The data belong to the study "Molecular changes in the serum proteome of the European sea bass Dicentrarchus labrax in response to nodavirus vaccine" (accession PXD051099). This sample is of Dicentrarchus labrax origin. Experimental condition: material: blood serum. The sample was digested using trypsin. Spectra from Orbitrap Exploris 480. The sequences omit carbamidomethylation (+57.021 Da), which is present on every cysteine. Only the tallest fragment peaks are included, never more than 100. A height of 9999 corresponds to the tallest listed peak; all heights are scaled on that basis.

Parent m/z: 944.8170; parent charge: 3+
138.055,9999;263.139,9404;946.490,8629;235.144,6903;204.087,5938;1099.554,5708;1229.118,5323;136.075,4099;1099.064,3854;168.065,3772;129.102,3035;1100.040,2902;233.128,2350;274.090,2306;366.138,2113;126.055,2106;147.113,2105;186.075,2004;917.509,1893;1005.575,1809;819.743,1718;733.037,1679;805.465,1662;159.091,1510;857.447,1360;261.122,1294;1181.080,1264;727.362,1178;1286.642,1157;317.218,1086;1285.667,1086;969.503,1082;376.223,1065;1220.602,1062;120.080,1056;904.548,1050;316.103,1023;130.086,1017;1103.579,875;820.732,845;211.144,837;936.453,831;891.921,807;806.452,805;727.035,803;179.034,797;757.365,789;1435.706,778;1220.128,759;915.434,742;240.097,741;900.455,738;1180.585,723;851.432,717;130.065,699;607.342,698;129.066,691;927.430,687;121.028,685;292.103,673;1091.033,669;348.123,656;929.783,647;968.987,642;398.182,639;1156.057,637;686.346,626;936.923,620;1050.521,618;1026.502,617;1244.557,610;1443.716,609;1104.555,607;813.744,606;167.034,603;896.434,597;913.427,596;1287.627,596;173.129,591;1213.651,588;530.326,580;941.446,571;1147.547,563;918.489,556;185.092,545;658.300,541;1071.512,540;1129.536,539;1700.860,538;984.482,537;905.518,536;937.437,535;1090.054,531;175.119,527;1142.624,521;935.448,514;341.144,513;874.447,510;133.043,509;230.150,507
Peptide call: YVLPYPYHVEKDDAHTVFQNVGLK
Estimated confidence: near certain, 99%
Elemental formula: C133H194N32O37
Calculated mass: 2831.4283 Da
Precursor error: +0.3 ppm
Backbone bonds with an ion: 16 of 23
Matched peaks:
- 120.080: F immonium
- 129.102: y1-H2O+
- 130.086: y1-NH3+
- 136.075: Y immonium
- 147.113: y1+
- 235.144: a2+
- 263.139: b2+
- 317.218: y3+
- 376.223: b3+
- 398.182: int(PYH)
- 530.326: y5+
- 607.342: y11++
- 658.300: int(PYPYH)
- 686.346: b11-H2O++
- 757.365: int(PYPYHV)
- 805.465: y7+
- 819.743: y21+++
- 900.455: y16++
- 968.987: y17++
- 1005.575: y9+
- 1050.521: y18++
- 1090.054: y19-H2O++
- 1099.064: y19++
- 1142.624: y10+
- 1180.585: y20++
- 1181.080: y20++ isotope
- 1213.651: y11+
- 1220.128: y21-H2O++
- 1220.602: y21-NH3++
- 1229.118: y21++
- 1285.667: y22++
- 1443.716: y13+
- 1700.860: y15+